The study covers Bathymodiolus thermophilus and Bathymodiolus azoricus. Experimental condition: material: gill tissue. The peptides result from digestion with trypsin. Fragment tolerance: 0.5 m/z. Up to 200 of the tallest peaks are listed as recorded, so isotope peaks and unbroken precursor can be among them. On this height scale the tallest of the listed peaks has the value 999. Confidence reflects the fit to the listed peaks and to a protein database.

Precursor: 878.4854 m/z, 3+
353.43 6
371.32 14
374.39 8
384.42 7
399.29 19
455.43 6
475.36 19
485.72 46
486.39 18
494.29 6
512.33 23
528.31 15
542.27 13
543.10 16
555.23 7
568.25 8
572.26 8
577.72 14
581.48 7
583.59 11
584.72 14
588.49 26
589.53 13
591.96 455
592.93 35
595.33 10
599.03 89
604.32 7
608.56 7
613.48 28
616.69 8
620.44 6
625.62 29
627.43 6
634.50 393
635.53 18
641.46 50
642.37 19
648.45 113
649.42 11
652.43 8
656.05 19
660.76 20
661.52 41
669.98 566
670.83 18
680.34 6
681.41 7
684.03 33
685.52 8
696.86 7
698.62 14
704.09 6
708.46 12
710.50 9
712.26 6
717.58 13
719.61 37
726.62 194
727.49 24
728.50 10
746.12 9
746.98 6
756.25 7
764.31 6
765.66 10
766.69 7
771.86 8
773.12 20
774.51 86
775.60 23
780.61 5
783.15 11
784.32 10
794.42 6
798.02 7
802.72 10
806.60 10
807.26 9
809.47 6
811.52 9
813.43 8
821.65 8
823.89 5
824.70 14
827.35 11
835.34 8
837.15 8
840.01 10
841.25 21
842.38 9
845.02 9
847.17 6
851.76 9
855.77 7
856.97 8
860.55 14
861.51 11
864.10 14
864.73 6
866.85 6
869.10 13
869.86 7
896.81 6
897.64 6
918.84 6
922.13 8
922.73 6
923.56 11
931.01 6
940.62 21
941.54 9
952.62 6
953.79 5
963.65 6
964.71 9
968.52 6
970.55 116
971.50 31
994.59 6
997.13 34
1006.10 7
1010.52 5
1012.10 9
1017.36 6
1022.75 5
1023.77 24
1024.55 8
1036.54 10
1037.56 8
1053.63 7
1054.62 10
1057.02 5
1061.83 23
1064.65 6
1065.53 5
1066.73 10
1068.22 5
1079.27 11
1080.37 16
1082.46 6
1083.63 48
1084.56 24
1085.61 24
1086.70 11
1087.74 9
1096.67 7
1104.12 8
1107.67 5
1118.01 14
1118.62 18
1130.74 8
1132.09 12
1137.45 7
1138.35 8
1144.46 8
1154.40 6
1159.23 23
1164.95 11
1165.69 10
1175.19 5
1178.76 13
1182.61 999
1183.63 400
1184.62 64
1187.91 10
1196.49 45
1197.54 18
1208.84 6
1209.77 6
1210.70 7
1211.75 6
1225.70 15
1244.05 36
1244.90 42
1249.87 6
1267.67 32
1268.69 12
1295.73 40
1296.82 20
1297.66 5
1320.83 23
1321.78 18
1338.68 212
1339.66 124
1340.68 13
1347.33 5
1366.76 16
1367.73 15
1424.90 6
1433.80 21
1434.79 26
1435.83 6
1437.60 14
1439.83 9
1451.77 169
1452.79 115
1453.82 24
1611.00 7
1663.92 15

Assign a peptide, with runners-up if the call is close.
LDGIIESLNQIAALPDPVGEITNLK, 0.99

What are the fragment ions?
y11 1182.61, b13(2+) 669.98, y11(2+) 591.96, y11 isotope 1183.63, b12(2+) 634.50, b13 1338.68, b14(2+) 726.62, b14 1451.77, b13 isotope 1339.66, y9 970.55, b14 isotope 1452.79, y12(2+) 648.45, b11(2+) 599.03, y7 774.51, b6 641.46, b10 1083.63, y9(2+) 485.72, y12 1295.73, y14(2+) 719.61, y19(2+) 997.13, y13(2+) 684.03, b12 1267.67, y9 isotope 971.50, y5 588.49, b14-NH3 1434.79, y10 1085.61, b10 isotope 1084.56, b20(2+) 1023.77, y7 isotope 775.60, b5 512.33, y20(2+) 1061.83, b14-H2O 1433.80, y12 isotope 1296.82, b6 isotope 642.37, y5 isotope 589.53, b12 isotope 1268.69, y10 isotope 1086.70, b14-NH3 isotope 1435.83